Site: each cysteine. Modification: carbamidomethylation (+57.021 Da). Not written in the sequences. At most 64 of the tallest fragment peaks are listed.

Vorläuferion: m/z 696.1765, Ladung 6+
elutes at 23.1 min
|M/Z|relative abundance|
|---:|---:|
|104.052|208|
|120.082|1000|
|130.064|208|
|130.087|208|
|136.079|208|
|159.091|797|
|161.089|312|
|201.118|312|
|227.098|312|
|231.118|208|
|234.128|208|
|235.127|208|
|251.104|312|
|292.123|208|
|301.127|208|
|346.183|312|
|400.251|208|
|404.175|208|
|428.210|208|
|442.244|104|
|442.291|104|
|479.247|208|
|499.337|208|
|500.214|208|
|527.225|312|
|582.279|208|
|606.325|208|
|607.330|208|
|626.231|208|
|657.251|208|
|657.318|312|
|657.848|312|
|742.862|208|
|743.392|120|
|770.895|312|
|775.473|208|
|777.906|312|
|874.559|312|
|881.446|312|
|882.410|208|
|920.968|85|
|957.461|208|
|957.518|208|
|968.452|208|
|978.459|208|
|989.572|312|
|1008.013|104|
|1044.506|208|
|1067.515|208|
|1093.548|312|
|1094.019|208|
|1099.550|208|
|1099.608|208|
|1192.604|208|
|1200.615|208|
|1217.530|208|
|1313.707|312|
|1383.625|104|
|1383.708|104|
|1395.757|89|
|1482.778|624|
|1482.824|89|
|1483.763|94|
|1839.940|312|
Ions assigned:
mz,ion
120.082,imm(F)
130.087,y1-NH3
136.079,imm(Y)
159.091,imm(W)
499.337,y4
527.225,PEWN internal
775.473,y6
874.559,y7
989.572,y8
1093.548,y21++
1200.615,b11
1313.707,b12
1482.778,y13
1839.940,b16
Candidate sequences:
1. TLDKKPSSVEDLPEWNFDGSSTGQAPGHDSDVYLRPVK | weak

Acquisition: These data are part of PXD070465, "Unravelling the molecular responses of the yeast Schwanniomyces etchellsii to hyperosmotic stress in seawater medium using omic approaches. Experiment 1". Sample details: organism: Schwanniomyces etchellsii; strain: CECT 11406; material: yeast cells. The enzyme used for digestion was trypsin. The instrument in this experiment was TripleTOF 6600+.